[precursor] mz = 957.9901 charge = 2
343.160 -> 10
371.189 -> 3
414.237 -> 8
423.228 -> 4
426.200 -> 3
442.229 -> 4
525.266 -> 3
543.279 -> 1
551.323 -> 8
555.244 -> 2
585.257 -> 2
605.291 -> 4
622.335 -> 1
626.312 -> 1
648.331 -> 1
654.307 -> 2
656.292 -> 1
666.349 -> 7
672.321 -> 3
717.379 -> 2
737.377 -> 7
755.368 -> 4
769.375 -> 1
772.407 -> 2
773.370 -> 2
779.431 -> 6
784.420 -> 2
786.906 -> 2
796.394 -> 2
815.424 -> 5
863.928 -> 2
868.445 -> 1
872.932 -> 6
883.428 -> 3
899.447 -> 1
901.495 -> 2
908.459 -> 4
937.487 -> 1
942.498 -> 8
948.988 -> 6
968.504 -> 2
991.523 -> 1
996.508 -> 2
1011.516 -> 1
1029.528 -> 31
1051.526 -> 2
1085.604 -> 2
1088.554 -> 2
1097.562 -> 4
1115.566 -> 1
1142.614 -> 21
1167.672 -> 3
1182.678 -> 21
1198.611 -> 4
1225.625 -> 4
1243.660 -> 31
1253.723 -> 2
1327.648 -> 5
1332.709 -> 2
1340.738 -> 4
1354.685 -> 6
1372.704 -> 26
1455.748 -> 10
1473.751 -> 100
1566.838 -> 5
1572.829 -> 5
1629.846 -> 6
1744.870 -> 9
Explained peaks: 423.228 -> y3 +FEK, 551.323 -> y4 +K, 666.349 -> y5 +D, 779.431 -> y6 +L, 942.498 -> y7 +Y, 1029.528 -> y8 +S, 1142.614 -> y9 +I, 1243.660 -> y10 +T, 622.335 -> y10^2, 1372.704 -> y11 +E, 1473.751 -> y12 +T, 737.377 -> y12^2, 1572.829 -> y13 +V, 786.906 -> y13^2, 1629.846 -> y14 +G, 815.424 -> y14^2, 1744.870 -> y15 +D, 872.932 -> y15^2, 908.459 -> y16^2 +A, 343.160 -> b4, 442.229 -> b5 +V, 543.279 -> b6 +T, 672.321 -> b7 +E, 773.370 -> b8 +T, 648.331 -> y5-H2O, 1011.516 -> y8-H2O, 1354.685 -> y11-H2O, 1455.748 -> y12-H2O, 863.928 -> y15-H2O^2, 899.447 -> y16-H2O^2, 525.266 -> b6-H2O, 654.307 -> b7-H2O, 755.368 -> b8-H2O, 868.445 -> b9-H2O, 414.237 -> a5, 948.988 -> precursor-H2O^2
Shortlist:
1. VADGVTETISYLDKFEK | very high
Error: +1.8 ppm | Intensity explained: 79% | Bonds covered: 14 of 16 | Precursor neutral mass: 1913.966 Da

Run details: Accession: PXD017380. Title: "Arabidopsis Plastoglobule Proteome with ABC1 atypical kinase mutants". Organism: Arabidopsis thaliana. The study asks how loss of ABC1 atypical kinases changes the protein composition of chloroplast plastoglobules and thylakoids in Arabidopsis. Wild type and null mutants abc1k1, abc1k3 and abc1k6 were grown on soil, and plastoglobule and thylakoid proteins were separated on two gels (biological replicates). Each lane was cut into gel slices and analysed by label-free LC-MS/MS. Conditions of this sample: strain: Col-0; time: 2.5 weeks growth; medium: soil, 16 hour photoperiod. The sample was digested using trypsin. Instrument: Q Exactive.